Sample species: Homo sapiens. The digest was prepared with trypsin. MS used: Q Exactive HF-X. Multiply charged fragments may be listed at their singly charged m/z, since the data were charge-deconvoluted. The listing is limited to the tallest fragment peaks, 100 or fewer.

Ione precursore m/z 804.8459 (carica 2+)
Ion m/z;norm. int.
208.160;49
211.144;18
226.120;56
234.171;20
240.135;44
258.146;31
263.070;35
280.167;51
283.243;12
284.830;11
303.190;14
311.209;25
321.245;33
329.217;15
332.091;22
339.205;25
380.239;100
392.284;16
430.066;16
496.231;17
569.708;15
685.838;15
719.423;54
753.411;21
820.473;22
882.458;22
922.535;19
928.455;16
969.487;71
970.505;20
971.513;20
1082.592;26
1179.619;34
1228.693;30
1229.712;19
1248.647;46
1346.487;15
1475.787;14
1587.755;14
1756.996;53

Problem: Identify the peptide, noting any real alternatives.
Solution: DM[Oxidation]S[Phospho]PLSETEMALGK[Label:2H(4)]
Probability: 0.99
Close rivals: none

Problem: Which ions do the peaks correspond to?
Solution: [(208.160, "y2"), (321.245, "y3"), (392.284, "y4"), (753.411, "y7"), (882.458, "y8"), (969.487, "y9"), (1179.619, "y11"), (263.070, "b2"), (430.066, "b3"), (1248.647, "y12-H3PO4"), (332.091, "b3-H3PO4")]

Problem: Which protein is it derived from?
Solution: Microtubule-associated protein 4 (MAP4, P27816), residues 505 to 518.

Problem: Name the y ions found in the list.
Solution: y2, y3, y4, y7, y8, y9 and y11.